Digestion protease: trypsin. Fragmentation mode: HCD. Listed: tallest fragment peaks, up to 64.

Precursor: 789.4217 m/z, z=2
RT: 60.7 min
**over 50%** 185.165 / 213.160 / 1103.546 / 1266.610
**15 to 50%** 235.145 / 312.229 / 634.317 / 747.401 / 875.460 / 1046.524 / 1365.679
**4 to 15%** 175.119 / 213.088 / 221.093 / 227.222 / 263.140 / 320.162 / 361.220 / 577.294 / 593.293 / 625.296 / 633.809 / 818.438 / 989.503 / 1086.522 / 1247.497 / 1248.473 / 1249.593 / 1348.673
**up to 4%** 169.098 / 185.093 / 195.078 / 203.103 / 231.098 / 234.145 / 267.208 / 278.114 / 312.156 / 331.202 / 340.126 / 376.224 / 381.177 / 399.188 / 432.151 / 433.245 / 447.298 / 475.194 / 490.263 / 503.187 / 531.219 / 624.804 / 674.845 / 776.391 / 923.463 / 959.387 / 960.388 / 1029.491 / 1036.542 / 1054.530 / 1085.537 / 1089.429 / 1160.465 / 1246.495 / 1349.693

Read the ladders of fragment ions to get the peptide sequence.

Charge 2+ and m/z 789.4217 put the neutral mass of the precursor at 1576.829 Da.

The y ions, taken from the C-terminus, build up from water plus a proton (19.018):
y1 175.119: +156.101 = R
y3 361.220: +186.101 = tentatively S + V, order unknown
y4 490.263: +129.043 = E
y5 577.294: +87.031 = S
y6 634.317: +57.023 = G
y7 747.401: +113.084 = L/I
y8 818.438: +71.037 = A
y9 875.460: +57.022 = G
y10 989.503: +114.043 = N
y11 1046.524: +57.021 = G
y12 1103.546: +57.022 = G
y13 1266.610: +163.064 = Y
y14 1365.679: +99.069 = V
Going from the last y ion to the whole peptide (MH+): 212.16 = tentatively L/I + V, order unknown

Starting from a proton (1.007), the b series reads from the N-terminus:
b2 213.160: +212.153 = tentatively L/I + V, order unknown
b3 312.229: +99.069 = V

That gives <gap 212.153>VYGGNGALGSE<gap 186.101>R; these steps do not settle the rest. Leu and Ile weigh the same, so both are written L.

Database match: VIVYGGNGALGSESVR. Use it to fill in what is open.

Gap 212.153 -> VI (212.152)
Gap 186.101 -> SV (186.100)
Total: 1576.821 Da calculated, 1576.829 Da from the precursor.

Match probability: 99%
Interpreted peaks:
y1: 175.119
y3: 361.220
y4: 490.263
y5: 577.294
y6: 634.317
y7: 747.401
y8: 818.438
y9: 875.460
y10: 989.503
y11: 1046.524
y12: 1103.546
y13: 1266.610
y13²⁺: 633.809
y14: 1365.679
b2: 213.160
b3: 312.229
y11-NH3: 1029.491
y12-H2O: 1085.537
y12-NH3: 1086.522
y13-NH3: 1249.593
y13-H2O²⁺: 624.804
y13-NH3²⁺: 625.296
a2: 185.165
internal YG: 221.093
internal VY-CO: 235.145
internal VY: 263.140
internal YGG: 278.114
internal VYG: 320.162
internal IVY: 376.224
internal IVYG: 433.245